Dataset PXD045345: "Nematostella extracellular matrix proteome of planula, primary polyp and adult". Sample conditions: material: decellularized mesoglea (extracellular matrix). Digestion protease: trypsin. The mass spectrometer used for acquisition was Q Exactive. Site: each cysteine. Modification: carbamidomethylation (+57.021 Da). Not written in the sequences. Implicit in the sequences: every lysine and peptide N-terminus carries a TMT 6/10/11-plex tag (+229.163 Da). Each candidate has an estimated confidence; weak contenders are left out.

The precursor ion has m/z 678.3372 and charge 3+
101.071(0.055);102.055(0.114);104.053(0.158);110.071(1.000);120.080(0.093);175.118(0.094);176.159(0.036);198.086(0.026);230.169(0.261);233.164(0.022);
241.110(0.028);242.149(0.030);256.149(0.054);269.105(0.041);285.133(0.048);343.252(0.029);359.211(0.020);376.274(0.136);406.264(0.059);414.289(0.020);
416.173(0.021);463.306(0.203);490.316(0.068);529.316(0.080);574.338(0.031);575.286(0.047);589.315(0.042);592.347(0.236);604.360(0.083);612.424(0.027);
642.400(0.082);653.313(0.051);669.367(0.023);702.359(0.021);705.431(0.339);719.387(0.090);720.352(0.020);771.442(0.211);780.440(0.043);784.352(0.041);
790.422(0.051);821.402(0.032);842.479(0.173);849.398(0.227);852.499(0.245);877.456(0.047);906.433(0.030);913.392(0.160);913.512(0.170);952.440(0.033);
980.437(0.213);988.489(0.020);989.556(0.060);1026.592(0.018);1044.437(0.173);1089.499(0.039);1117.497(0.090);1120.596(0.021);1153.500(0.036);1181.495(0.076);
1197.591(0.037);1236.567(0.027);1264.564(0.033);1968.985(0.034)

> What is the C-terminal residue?
Lysine, i.e. K.

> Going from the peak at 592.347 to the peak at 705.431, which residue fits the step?
They sit 113.084 apart, and that matches leucine or isoleucine (L/I) (residue mass 113.084).

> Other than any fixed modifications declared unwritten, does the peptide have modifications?
Yep: oxidation on M1.

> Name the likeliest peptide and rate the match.
M[+15.9949]FEMEMHFLESK, probability 99%

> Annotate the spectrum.
E immonium 102.055
M immonium 104.053
H immonium 110.071
F immonium 120.080
intact tag 230.169
internal-MH-CO 241.110
internal-MH 269.105
internal-HF 285.133
y1 376.274
internal-MHF 416.173
y2 463.306
y3-H2O 574.338
b3-CH4SO 589.315
y3 592.347
b3 653.313
y4 705.431
b4-CH4SO 720.352
b4 784.352
b5-CH4SO 849.398
y5 852.499
b5 913.392
b6-CH4SO 980.437
y6 989.556
b6 1044.437
b7-CH4SO 1117.497
y7 1120.596
a7 1153.500
b7 1181.495
b8-CH4SO 1264.564

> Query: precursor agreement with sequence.
The calculated m/z comes out at 678.3364, for an error of +1.2 ppm.

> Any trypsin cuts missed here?
The peptide contains none.